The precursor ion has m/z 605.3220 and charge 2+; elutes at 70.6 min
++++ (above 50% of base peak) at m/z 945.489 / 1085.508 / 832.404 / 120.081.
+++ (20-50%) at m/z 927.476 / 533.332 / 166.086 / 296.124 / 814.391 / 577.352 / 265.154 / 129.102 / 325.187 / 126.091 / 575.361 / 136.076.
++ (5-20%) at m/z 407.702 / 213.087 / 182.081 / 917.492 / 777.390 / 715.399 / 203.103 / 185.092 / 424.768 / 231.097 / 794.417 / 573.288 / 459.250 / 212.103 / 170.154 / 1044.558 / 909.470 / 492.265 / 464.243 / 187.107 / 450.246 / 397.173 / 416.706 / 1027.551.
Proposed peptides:
1) TEDKVTGTLVF [high, 99%]
PTMs: none; Calculated mass: 1208.6289 Da; Mass error: +0.5 ppm; Intensity explained: 49%; Bonds covered: 5 of 10; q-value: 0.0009; Observed mass: 1208.629 Da; Stretches of unproven order: T1-E2, D3-V5, T6-T8
Interpreted peaks:
m/z 120.08: F immonium
m/z 166.09: y1+
m/z 203.10: a2+
m/z 213.09: b2-H2O+
m/z 231.10: b2+
m/z 265.15: y2+
m/z 407.70: b8-H2O++
m/z 416.71: b8++
m/z 464.24: b9-H2O++
m/z 573.29: b5+
m/z 814.39: b8-H2O+
m/z 832.40: b8+
m/z 917.49: a9+
m/z 927.48: b9-H2O+
m/z 945.49: b9+
m/z 1044.56: b10+

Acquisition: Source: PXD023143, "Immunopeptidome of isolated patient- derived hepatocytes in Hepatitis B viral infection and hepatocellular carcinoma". The sample was prepared from Homo sapiens. Sample details: extract: HLA-I bound peptides (immunoprecipitation). No protease was added before measurement. Run on Orbitrap Fusion Lumos, fragmented with HCD.